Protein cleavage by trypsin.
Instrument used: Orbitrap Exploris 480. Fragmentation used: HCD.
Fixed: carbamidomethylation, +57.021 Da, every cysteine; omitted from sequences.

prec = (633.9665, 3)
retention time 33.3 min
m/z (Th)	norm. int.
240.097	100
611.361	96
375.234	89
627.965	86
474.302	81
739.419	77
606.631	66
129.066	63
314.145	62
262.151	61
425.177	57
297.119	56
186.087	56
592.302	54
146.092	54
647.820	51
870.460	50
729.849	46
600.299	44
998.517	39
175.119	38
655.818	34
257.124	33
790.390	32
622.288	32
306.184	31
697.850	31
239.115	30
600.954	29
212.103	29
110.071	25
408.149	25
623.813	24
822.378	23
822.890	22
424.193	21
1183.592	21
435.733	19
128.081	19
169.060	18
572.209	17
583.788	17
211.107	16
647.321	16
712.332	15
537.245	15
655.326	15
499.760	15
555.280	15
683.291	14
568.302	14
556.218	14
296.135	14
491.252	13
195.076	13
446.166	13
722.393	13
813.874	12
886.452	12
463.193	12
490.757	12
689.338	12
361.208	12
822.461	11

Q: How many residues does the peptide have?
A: 16 amino acid residues.

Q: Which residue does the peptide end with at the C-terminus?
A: R (arginine).

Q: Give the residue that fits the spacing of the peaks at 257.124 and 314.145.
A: Here the gap is 57.021, a match for glycine (G) with its residue mass of 57.021.

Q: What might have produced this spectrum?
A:
#1 QQGQM(+15.99)QGQQMQHVISR [99%]

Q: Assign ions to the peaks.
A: 240.097 -> b2-NH3, 611.361 -> y5, 375.234 -> y3, 627.965 -> p-H2O(3+), 474.302 -> y4, 739.419 -> y6, 314.145 -> b3, 262.151 -> y2, 425.177 -> b4-NH3, 297.119 -> b3-NH3, 186.087 -> internal QG, 592.302 -> y10(2+), 647.820 -> y11-NH3(2+), 870.460 -> y7, 729.849 -> y12(2+), 998.517 -> y8, 175.119 -> y1, 257.124 -> b2, 306.184 -> y5(2+), 697.850 -> y12-CH4SO(2+), 239.115 -> b2-H2O, 110.071 -> imm H, 424.193 -> b4-H2O, 1183.592 -> y10, 435.733 -> y7(2+), 572.209 -> b5-NH3, 583.788 -> y10-NH3(2+), 647.321 -> y11-H2O(2+), 499.760 -> y8(2+), 555.280 -> y9-NH3(2+), 296.135 -> b3-H2O, 491.252 -> y8-NH3(2+), 722.393 -> y6-NH3, 813.874 -> y14-NH3(2+), 490.757 -> y8-H2O(2+), 361.208 -> y6-H2O(2+)

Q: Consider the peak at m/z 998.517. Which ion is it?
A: The signal at m/z 998.517 is annotated y8: the last 8 residues (QMQHVISR), charge 1+.

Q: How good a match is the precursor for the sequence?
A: The theoretical value, m/z 633.9686, yields a relative error of -3.3 ppm.

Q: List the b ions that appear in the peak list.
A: b2 and b3.

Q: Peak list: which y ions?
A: y1, y2, y3, y4, y5, y6, y7, y8, y10 and y12.